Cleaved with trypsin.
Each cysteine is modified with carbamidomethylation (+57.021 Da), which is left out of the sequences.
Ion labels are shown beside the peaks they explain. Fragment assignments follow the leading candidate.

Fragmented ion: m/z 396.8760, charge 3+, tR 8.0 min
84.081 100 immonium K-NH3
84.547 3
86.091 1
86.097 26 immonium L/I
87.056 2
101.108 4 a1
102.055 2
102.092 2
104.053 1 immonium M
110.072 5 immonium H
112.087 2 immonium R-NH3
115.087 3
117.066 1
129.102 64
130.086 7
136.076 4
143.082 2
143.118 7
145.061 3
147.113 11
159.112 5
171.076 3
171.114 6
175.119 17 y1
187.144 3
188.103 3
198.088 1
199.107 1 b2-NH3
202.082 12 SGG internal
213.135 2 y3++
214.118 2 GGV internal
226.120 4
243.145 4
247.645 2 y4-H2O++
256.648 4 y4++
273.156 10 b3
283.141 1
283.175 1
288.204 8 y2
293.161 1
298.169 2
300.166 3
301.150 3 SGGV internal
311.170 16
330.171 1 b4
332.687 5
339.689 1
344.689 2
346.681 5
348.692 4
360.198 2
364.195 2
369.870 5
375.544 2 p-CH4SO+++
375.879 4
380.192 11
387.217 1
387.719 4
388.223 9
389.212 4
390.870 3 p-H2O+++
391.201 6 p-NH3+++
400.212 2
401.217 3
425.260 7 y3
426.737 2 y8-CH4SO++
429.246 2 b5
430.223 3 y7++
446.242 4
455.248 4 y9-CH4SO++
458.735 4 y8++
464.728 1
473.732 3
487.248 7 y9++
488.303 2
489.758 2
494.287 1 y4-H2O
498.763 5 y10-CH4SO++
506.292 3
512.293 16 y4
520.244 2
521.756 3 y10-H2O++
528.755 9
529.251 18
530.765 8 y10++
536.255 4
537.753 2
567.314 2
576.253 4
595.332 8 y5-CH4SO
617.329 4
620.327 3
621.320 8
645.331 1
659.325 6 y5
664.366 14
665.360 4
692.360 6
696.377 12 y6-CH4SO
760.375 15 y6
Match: KSGGVTM(ox)SHLR (99%)
Mods: oxidation on M7
Chemical formula: C48H85N17O16S
Calculated mass: 1187.6081 Da
Error: -1.6 ppm
Cleavages seen: 10 of 10
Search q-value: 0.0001
Observed mass: 1187.606 Da
Stretches of unproven order: none